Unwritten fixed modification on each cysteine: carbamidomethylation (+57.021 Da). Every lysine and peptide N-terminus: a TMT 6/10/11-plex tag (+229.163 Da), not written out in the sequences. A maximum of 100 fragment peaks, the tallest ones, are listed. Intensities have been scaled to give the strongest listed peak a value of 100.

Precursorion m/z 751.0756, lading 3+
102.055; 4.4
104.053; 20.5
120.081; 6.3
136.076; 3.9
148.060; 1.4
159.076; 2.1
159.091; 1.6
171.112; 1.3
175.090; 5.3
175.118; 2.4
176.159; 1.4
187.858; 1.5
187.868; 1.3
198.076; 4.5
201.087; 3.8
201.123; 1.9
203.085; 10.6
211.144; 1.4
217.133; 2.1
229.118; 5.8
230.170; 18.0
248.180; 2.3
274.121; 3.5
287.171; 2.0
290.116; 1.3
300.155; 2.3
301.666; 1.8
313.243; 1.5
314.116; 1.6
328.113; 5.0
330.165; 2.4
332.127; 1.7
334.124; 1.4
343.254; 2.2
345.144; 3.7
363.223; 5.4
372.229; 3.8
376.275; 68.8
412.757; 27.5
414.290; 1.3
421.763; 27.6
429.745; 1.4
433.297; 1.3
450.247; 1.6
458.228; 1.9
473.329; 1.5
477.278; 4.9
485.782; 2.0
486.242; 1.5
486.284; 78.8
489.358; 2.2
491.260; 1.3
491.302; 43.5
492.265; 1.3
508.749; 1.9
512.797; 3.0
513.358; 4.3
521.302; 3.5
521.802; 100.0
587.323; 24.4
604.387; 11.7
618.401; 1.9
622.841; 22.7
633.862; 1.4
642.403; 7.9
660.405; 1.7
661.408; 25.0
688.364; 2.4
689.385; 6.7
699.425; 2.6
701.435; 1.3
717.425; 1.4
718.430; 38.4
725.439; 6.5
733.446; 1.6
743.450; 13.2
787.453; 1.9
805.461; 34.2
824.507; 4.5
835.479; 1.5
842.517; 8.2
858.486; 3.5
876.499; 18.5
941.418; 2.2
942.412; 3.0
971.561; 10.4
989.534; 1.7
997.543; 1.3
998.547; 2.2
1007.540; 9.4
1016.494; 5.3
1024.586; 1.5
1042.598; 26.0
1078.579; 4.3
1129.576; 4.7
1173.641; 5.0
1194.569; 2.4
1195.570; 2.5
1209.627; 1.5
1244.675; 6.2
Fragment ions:
| m/z | ion |
|---|---|
| 376.28 | y1 |
| 491.30 | y2 |
| 604.39 | y3 |
| 661.41 | y4 |
| 718.43 | y5 |
| 805.46 | y6 |
| 876.50 | y7 |
| 1007.54 | y8 |
| 1078.58 | y9 |
| 1209.63 | y10 |
| 343.25 | b1 |
| 414.29 | b2 |
| 513.36 | b3 |
| 642.40 | b4 |
| 743.45 | b5 |
| 842.52 | b6 |
| 971.56 | b7 |
| 1042.60 | b8 |
| 1173.64 | b9 |
| 1244.68 | b10 |
| 787.45 | y6-H2O |
| 858.49 | y7-H2O |
| 429.75 | y7-H2O^2+ |
| 989.53 | y8-H2O |
| 725.44 | b5-H2O |
| 824.51 | b6-H2O |
| 1024.59 | b8-H2O |
| 159.08 | int(AS) |
| 171.11 | int(AV) |
| 175.09 | int(AM-CO) |
| 201.09 | int(EA) |
| 201.12 | int(TV) |
| 203.09 | int(AM) |
| 229.12 | int(VE) |
| 274.12 | int(AMA) |
| 290.12 | int(MAS) |
| 300.16 | int(AVE) |
| 314.12 | int(EAM-H2O) |
| 330.17 | int(VET) |
| 332.13 | int(EAM) |
| 334.12 | int(MAM) |
| 102.06 | imm(E) |
| 104.05 | imm(M) |
| 230.17 | cleaved tag |
Candidate peptides:
1) IAVETVEAMAMASGGIDK: 0.99
PTMs: only the fixed ones | Molecular formula: C91[13C]8H169N21[15N]2O31S2 | Calculated mass: 2250.2005 Da | Precursor error: +2.0 ppm | Intensity explained: 52% | Backbone bonds with an ion: 17 of 17

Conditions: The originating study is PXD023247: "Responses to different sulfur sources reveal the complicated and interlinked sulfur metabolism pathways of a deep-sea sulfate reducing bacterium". Sample species: Oceanidesulfovibrio marinus. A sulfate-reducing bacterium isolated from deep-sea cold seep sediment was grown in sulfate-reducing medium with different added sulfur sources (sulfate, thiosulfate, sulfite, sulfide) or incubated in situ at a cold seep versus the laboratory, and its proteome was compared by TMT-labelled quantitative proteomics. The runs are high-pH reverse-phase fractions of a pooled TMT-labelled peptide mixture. Sample conditions: run type: fraction series; strain: CS1; material: cells. Protein digestion was performed with trypsin. Instrument: Q Exactive Plus (fragmentation by HCD).